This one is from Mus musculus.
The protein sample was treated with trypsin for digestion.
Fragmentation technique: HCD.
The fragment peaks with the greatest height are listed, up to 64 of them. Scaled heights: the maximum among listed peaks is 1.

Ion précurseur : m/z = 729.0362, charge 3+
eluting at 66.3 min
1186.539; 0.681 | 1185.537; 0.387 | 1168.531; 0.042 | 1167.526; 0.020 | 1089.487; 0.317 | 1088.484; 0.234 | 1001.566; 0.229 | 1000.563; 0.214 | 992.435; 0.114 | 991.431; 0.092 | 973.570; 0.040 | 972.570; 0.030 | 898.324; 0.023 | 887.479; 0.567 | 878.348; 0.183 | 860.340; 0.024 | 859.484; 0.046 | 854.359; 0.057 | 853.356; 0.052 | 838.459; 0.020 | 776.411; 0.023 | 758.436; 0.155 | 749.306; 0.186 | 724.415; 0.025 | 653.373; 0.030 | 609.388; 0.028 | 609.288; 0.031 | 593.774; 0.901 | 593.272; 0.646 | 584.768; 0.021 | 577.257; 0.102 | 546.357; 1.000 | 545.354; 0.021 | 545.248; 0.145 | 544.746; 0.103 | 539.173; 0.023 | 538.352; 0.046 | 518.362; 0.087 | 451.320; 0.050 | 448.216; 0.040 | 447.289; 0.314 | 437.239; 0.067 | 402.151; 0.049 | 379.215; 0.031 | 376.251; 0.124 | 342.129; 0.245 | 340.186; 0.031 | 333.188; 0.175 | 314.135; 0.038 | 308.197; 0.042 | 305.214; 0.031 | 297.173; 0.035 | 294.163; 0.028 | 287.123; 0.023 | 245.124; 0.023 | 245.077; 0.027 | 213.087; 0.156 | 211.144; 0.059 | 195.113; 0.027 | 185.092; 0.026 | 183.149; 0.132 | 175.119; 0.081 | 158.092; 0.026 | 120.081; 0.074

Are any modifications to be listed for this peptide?
Yes. Modification list: a TMTpro tag on the N-terminus.

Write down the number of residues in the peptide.
Length: 18 residues.

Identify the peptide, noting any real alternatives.
  (tmtpro)-AAVPDEIPPLEGDEDASR (prob. 99%)

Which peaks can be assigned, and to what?
- y1-NH3, 158.092
- y1, 175.119
- internal IP-CO, 183.149
- internal PD-CO, 185.092
- internal PP, 195.113
- internal IP, 211.144
- internal PD, 213.087
- internal DE, 245.077
- y2-NH3, 245.124
- cleaved tag, 305.214
- internal IPP, 308.197
- y3, 333.188
- internal EIP, 340.186
- internal PDE, 342.129
- b1, 376.251
- internal EIPP, 437.239
- b2, 447.289
- y4, 448.216
- a3, 518.362
- y10++, 544.746
- b3, 546.357
- y5, 577.257
- y11++, 593.272
- y11++ 13C, 593.774
- internal PPLEGD, 609.288
- y7, 749.306
- b5, 758.436
- a6, 859.484
- y8-H2O, 860.340
- y8, 878.348
- b6, 887.479
- a7, 972.570
- y9, 991.431
- y9 13C, 992.435
- b7, 1000.563
- b7 13C, 1001.566
- y10, 1088.484
- y10 13C, 1089.487
- y11-H2O, 1167.526
- y11, 1185.537